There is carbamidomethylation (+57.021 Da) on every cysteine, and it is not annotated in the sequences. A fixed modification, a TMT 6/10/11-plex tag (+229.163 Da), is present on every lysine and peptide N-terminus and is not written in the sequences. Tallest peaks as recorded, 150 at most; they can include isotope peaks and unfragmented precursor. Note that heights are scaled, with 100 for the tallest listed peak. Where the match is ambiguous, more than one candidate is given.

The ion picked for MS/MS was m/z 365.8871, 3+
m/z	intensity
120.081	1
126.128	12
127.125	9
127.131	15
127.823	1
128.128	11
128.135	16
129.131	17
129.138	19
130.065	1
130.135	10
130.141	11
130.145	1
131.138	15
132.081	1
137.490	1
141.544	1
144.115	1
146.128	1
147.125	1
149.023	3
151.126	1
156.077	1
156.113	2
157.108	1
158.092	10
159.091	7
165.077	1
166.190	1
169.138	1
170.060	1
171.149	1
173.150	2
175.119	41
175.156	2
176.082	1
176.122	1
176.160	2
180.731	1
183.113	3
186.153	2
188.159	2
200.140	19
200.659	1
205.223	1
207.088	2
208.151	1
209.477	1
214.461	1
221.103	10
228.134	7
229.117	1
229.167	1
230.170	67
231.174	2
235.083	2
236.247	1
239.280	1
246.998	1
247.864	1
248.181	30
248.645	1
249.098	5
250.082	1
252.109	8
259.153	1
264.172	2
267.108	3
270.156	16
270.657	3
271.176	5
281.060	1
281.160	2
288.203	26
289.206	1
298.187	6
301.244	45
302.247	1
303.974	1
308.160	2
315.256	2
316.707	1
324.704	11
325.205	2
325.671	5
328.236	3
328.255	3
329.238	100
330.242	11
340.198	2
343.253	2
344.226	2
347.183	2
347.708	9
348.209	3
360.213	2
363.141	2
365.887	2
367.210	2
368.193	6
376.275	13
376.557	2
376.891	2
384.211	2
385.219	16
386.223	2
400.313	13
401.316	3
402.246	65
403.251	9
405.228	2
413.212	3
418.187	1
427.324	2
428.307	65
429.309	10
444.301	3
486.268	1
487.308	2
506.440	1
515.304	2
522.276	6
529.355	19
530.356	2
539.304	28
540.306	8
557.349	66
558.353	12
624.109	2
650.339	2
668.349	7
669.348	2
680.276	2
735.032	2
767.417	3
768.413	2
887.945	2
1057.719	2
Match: VVEHNIR (confidence 0.99)
Molecular formula: C45[13C]4H83N14[15N]O13 | Theoretical neutral mass: 1094.6399 Da | Error: -0.4 ppm | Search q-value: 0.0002 | Taxon: Homo sapiens | Observed mass: 1094.639 Da | Order not fixed by the main ion series: none
Assignments: 126.128 [tag reporter]; 127.125 [tag reporter]; 127.131 [tag reporter]; 128.128 [tag reporter]; 128.135 [tag reporter]; 129.131 [tag reporter]; 129.138 [tag reporter]; 130.135 [tag reporter]; 130.141 [tag reporter]; 130.145 [tag reporter]; 131.138 [tag reporter]; 157.108 [y1-H2O]; 158.092 [y1-NH3]; 175.119 [y1]; 176.122 [y1+i]; 200.140 [int NI-CO]; 228.134 [int NI]; 229.117 [int VE]; 230.170 [intact tag]; 231.174 [intact tag+i]; 249.098 [int EH-H2O]; 252.109 [int HN]; 267.108 [int EH]; 270.156 [y4^2]; 270.657 [y4^2+i]; 271.176 [y2-NH3]; 288.203 [y2]; 289.206 [y2+i]; 301.244 [a1]; 302.247 [a1+i]; 325.671 [y5-H2O^2]; 329.238 [b1]; 330.242 [b1+i]; 347.708 [b4^2]; 348.209 [b4^2+i]; 360.213 [precursor-NH3^3]; 365.887 [precursor^3]; 384.211 [y6^2]; 385.219 [y3-NH3]; 386.223 [y3-NH3+i]; 400.313 [a2]; 401.316 [a2+i]; 402.246 [y3]; 403.251 [y3+i]; 428.307 [b2]; 429.309 [b2+i]; 522.276 [y4-NH3]; 529.355 [a3]; 530.356 [a3+i]; 539.304 [y4]; 540.306 [y4+i]; 557.349 [b3]; 558.353 [b3+i]; 650.339 [y5-H2O]; 668.349 [y5]; 669.348 [y5+i]; 767.417 [y6]

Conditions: Sample species: Homo sapiens. Experimental condition: material: lung tissue; clinical group: never-smoker lung adenocarcinoma without EGFR or ALK alteration; extract: tryptic peptides, high-pH reversed-phase fraction, global proteome; fraction: 9. Peptides were produced with trypsin as the protease. Spectra from Q Exactive, fragmentation method HCD.